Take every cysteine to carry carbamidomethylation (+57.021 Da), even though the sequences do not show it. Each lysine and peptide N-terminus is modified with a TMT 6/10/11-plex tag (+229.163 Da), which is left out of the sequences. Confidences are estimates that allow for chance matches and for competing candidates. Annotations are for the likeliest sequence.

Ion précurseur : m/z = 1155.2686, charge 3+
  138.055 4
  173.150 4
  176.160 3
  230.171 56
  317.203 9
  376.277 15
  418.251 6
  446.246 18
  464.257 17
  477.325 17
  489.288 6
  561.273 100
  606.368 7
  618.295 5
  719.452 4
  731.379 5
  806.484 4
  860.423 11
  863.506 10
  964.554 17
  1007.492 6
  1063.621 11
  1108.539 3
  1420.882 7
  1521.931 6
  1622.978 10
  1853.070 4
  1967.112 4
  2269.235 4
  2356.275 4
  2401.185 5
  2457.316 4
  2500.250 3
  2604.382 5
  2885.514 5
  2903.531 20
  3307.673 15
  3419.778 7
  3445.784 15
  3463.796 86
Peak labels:
- 230.171: whole tag
- 317.203: b1
- 376.277: y1
- 418.251: a2
- 446.246: b2
- 477.325: y2
- 561.273: b3
- 606.368: y3
- 618.295: b4
- 719.452: y4
- 731.379: b5
- 806.484: y5
- 860.423: b6
- 863.506: y6
- 964.554: y7
- 1007.492: b7
- 1063.621: y8
- 1108.539: b8
- 1420.882: y9
- 1521.931: y10
- 1622.978: y11
- 1853.070: y13
- 1967.112: y14
- 2269.235: y18
- 2356.275: y19
- 2401.185: b19
- 2457.316: y20
- 2500.250: b20
- 2604.382: y21
- 2885.514: y24-H2O
- 2903.531: y24
- 3463.796: precursor
Hits: {"SEN[+0.9840]GLEFTSSGSANTETTKVTGSLETK": "99%"}
Molecular formula: C138[13C]12H246N33[15N]3O56 | Calculated monoisotopic mass: 3462.7822 Da | Precursor mass error: +0.5 ppm | Explained intensity: 87% | Bond coverage: 22 of 26 | Species: Homo sapiens

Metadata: Sampled organism(s): Homo sapiens. The sample: strain: iPSC line with NKX2-1 GFP and SFTPC tdTomato reporters; material: iPSC-derived alveolar epithelial type 2 cells; genotype: doxycycline-inducible KRAS G12D in AAVS1; extract: whole proteome; tmt mix: doxycycline vs vehicle. The protein sample was treated with trypsin for digestion. The data come from Q Exactive HF-X. Fragments with a clear isotope pattern were recalculated as singly charged ions.